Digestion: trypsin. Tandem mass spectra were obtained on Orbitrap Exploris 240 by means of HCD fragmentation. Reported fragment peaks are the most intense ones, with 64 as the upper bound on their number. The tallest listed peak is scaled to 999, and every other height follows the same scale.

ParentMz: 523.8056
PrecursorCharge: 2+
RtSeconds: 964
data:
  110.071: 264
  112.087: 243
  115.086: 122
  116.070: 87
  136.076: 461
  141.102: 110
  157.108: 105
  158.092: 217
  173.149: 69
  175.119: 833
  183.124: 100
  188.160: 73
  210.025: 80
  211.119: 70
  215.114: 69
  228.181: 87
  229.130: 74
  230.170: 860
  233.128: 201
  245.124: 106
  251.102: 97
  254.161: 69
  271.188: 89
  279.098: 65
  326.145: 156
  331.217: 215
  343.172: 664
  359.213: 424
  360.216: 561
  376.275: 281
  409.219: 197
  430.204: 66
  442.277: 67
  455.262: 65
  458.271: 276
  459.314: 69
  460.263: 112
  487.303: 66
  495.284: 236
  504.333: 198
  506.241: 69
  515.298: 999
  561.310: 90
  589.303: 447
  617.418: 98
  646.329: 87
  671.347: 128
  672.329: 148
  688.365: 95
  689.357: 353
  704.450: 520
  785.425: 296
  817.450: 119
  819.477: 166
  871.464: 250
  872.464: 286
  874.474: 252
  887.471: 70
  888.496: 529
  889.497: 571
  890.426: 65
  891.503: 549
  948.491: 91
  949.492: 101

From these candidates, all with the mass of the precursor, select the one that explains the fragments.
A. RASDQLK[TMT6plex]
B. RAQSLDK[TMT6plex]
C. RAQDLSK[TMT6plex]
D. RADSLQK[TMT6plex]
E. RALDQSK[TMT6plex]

RADSLQK[TMT6plex], labeled D. Matching the b and y ions to the spectrum gives 5 for A, 3 for B, 3 for C, 8 for D and 3 for E.

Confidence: highly likely
Fragment assignments:
y1: 376.275
y2: 504.333
y3: 617.418
y4: 704.450
y5: 819.477
b3: 343.172
b4: 430.204
b6: 671.347
y2-NH3: 487.303
b2-NH3: 211.119
b3-NH3: 326.145
precursor-NH3²⁺: 515.298
Imm-R-NH3: 112.087
cleaved tag: 230.170